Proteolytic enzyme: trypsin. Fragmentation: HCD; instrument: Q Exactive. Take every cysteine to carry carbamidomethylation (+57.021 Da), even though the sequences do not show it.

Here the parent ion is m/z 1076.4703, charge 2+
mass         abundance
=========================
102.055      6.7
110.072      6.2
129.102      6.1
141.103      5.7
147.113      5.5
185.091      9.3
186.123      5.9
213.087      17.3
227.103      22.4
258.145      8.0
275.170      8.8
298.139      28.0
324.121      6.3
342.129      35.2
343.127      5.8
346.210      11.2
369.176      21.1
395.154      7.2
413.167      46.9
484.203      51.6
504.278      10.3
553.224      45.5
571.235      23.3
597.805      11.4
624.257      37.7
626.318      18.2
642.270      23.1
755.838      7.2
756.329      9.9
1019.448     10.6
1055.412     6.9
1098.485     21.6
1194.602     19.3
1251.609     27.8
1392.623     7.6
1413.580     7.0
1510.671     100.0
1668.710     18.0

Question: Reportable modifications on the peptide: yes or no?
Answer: Modifications to report: none.

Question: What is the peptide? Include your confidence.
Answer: DPEAASAPGSGNPCHEASAAQK, 0.99

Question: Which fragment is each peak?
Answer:
- 147.113: y1
- 275.170: y2
- 346.210: y3
- 504.278: y5
- 1510.671: y15
- 755.838: y15++
- 213.087: b2
- 342.129: b3
- 413.167: b4
- 484.203: b5
- 571.235: b6
- 642.270: b7
- 129.102: y1-H2O
- 258.145: y2-NH3
- 324.121: b3-H2O
- 395.154: b4-H2O
- 553.224: b6-H2O
- 624.257: b7-H2O
- 185.091: a2
- 227.103: int PE
- 298.139: int PEA
- 369.176: int PEAA
- 102.055: imm E
- 110.072: imm H

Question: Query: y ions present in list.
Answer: y1, y2, y3, y5 and y15.

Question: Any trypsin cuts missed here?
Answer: No missed cleavages.